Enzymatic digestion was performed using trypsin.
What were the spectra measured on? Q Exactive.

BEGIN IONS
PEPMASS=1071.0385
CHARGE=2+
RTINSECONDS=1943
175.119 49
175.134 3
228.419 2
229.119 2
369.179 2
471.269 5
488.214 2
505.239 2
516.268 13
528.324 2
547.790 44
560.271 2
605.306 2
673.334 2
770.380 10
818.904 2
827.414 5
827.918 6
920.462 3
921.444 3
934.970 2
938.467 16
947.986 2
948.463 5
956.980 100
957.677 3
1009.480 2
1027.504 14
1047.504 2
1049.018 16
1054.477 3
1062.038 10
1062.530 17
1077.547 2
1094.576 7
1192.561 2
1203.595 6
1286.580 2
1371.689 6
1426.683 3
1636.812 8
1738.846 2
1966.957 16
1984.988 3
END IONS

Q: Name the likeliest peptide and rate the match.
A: IDASTPLSFDRPAPPANTDR (0.99)

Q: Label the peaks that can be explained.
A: 175.119: y1 | 229.119: b2 | 369.179: b4-H2O | 488.214: y4-NH3 | 505.239: y4 | 547.790: y10^2+ | 560.271: internal PLSFD | 605.306: y11^2+ | 673.334: y6 | 770.380: y7 | 818.904: b16^2+ | 827.414: y15^2+ | 827.918: y15^2+ iso1 | 920.462: y9-H2O | 921.444: y17^2+ | 938.467: y9 | 947.986: y18-H2O^2+ | 948.463: y18-NH3^2+ | 956.980: y18^2+ | 1047.504: b10 | 1062.038: p-H2O^2+ | 1062.530: p-NH3^2+ | 1077.547: y10-NH3 | 1094.576: y10 | 1192.561: y11-NH3 | 1203.595: b11 | 1371.689: b13 | 1426.683: y13-NH3 | 1636.812: b16 | 1966.957: b19